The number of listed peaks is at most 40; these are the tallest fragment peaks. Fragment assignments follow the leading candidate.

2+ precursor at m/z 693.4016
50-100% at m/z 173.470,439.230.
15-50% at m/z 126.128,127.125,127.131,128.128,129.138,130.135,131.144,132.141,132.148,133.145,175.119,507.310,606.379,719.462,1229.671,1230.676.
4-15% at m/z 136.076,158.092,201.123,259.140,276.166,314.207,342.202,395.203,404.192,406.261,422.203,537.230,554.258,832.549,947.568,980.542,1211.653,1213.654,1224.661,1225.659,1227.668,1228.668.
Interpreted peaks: {"136.076": "immonium Y", "158.092": "y1-17", "175.119": "y1", "259.140": "y2-17", "276.166": "y2", "314.207": "int(TVL)", "342.202": "int(LLD)", "406.261": "b1", "422.203": "y3-17", "439.230": "y3", "507.310": "b2", "537.230": "y4-17", "554.258": "y4", "606.379": "b3", "719.462": "b4", "832.549": "b5", "947.568": "b6", "980.542": "y8"}
Peptide: (itraq8)-TTVLLDYTR (99%)
Modified residues: an iTRAQ 8-plex tag on the N-terminus; Molecular formula: C55[13C]7H104N15[15N]O19; Precursor mass error: +1.3 ppm; Backbone bonds with an ion: 8 of 8; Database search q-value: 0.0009; Protein: Nicotinamidase (PNC1, P53184); Position in protein: 182-190

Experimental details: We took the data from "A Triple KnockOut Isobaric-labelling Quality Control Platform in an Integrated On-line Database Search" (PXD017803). The sample was obtained from Saccharomyces cerevisiae. Cleaved with trypsin. How were the ions fragmented? By HCD.